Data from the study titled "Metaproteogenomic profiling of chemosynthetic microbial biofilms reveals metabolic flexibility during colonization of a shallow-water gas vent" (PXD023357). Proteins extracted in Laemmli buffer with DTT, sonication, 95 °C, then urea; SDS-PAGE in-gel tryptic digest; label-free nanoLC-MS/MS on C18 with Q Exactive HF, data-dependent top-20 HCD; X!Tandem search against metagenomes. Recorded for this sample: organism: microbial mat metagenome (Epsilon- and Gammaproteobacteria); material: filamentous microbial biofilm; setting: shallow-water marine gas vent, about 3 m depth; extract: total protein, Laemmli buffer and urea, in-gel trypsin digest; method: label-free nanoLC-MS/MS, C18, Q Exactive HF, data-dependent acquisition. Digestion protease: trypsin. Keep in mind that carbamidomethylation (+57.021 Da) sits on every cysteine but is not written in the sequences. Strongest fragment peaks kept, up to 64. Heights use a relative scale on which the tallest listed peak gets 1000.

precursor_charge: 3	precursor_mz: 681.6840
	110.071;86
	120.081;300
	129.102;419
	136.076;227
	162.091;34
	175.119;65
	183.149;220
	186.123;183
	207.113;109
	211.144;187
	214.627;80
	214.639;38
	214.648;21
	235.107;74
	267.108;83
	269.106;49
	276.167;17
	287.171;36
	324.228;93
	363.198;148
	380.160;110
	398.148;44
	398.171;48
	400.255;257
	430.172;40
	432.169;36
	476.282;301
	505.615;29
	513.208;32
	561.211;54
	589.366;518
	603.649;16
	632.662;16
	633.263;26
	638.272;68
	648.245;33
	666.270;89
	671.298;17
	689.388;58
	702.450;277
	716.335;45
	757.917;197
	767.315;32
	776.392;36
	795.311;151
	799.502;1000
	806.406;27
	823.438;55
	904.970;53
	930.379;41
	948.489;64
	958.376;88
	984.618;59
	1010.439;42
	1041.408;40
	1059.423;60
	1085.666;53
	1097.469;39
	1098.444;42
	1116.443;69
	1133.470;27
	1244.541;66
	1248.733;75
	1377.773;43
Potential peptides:
#1 FSYMHEYTGKPLLLSTR	0.99
Formula: C94H143N23O26S
Theoretical neutral mass: 2042.0295 Da
Explained intensity: 86%
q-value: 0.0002
Assignments:
* 799.50 = y7
* 589.37 = y5
* 476.28 = y4
* 120.08 = immonium F
* 702.45 = y6
* 400.26 = y7^2
* 136.08 = immonium Y
* 183.15 = int PL-CO
* 757.92 = y13^2
* 211.14 = int PL
* 186.12 = int GK
* 795.31 = b6
* 363.20 = y3
* 380.16 = b3-H2O
* 207.11 = a2
* 324.23 = int PLL
* 666.27 = b5
* 958.38 = b7
* 110.07 = immonium H
* 267.11 = int HE
* 1248.73 = y11
* 235.11 = b2
* 1116.44 = b9
* 638.27 = a5
* 1244.54 = b10
* 175.12 = y1
* 948.49 = y16^2
* 1059.42 = b8
* 984.62 = y9
* 689.39 = y12^2
* 823.44 = y14^2
* 561.21 = int YMHE
* 904.97 = y15^2
* 1085.67 = y10
* 269.11 = int MH
* 398.17 = b3
* 398.15 = int MHE
* 1377.77 = y12
* 930.38 = a7
* 430.17 = int HEY
* 1041.41 = b8-H2O
* 287.17 = int TGK
* 432.17 = int YMH
* 767.32 = a6
* 671.30 = b11^2
* 276.17 = y2
* 632.66 = y16^3
* 603.65 = y15^3